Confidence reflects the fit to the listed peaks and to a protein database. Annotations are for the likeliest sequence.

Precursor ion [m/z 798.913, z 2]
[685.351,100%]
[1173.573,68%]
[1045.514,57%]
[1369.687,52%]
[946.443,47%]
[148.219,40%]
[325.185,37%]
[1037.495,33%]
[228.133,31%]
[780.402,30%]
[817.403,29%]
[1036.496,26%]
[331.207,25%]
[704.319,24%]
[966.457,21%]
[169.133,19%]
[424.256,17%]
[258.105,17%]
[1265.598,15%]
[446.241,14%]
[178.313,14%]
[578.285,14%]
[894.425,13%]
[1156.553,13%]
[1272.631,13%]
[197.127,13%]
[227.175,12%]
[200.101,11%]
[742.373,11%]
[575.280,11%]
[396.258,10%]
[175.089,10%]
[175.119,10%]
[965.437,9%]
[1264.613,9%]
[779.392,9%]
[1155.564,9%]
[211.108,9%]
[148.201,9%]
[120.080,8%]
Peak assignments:
PV-CO internal 169.133
y1 175.119
PV internal 197.127
b2-NH3 211.108
b2 228.133
b3 325.185
y3 331.207
a4 396.258
b4 424.256
y4 446.241
y5 575.280
y10-H2O^2+ 578.285
y12^2+ 685.351
y6 704.319
y13^2+ 742.373
y7 817.403
y8 946.443
y9 1045.514
y10-H2O 1155.564
y10-NH3 1156.553
y10 1173.573
y11 1272.631
y12 1369.687
Matches:
* INPVQVELEEDGVR (confidence 99%)
Calculated mass: 1595.8155 Da
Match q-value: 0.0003
Neutral mass: 1595.811 Da

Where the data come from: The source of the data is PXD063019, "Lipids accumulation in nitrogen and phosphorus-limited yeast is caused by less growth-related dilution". Species in the dataset: Yarrowia lipolytica and Rhodotorula toruloides. Digestion protease: trypsin. Fragmented by HCD.